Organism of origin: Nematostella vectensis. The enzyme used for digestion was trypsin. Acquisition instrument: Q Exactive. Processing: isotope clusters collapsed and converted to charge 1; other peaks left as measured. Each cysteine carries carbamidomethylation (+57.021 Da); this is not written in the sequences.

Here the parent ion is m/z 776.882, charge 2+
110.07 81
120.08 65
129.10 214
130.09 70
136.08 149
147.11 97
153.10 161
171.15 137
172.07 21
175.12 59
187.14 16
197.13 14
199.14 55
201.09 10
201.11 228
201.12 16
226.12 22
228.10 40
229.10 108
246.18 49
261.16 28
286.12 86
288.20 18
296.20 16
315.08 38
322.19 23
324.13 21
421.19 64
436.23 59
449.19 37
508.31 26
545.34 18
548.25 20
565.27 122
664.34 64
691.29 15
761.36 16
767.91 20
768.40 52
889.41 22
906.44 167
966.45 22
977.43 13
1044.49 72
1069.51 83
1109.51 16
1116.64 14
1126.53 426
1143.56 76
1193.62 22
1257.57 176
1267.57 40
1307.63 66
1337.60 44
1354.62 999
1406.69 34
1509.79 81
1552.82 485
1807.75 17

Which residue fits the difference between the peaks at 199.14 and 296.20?
The gap amounts to 97.06; the matching residue is proline (P) at residue mass 97.05.

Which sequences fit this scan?
VVPMGYQNVENFR (99%)

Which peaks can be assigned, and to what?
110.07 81 none
120.08 65 imm. F
129.10 214 none
130.09 70 none
136.08 149 imm. Y
147.11 97 none
153.10 161 none
171.15 137 a2
172.07 21 none
175.12 59 y1
187.14 16 none
197.13 14 internal-VP
199.14 55 b2
201.09 10 none
201.11 228 internal-PM-CO
201.12 16 none
226.12 22 none
228.10 40 none
229.10 108 internal-PM
246.18 49 none
261.16 28 none
286.12 86 internal-PMG
288.20 18 none
296.20 16 b3
315.08 38 none
322.19 23 y2
324.13 21 none
421.19 64 none
436.23 59 y3
449.19 37 internal-PMGY
508.31 26 none
545.34 18 none
548.25 20 none
565.27 122 y4
664.34 64 y5
691.29 15 internal-PMGYQN
761.36 16 y6-NH3
767.91 20 none
768.40 52 none
889.41 22 none
906.44 167 y7
966.45 22 none
977.43 13 none
1044.49 72 none
1069.51 83 y8
1109.51 16 y9-NH3
1116.64 14 none
1126.53 426 y9
1143.56 76 none
1193.62 22 none
1257.57 176 y10
1267.57 40 none
1307.63 66 none
1337.60 44 y11-NH3
1354.62 999 y11
1406.69 34 none
1509.79 81 none
1552.82 485 none
1807.75 17 none

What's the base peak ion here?
The peak at m/z 1354.62 is assigned to y11, which represents the last 11 residues (PMGYQNVENFR), charge 1+.

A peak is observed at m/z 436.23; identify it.
It is y3 at m/z 436.23: the last 3 residues (NFR), charge 1+.

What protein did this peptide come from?
JmjC domain-containing protein (NEMVEDRAFT_v1g248390, A7T0R8), residues 278 to 290.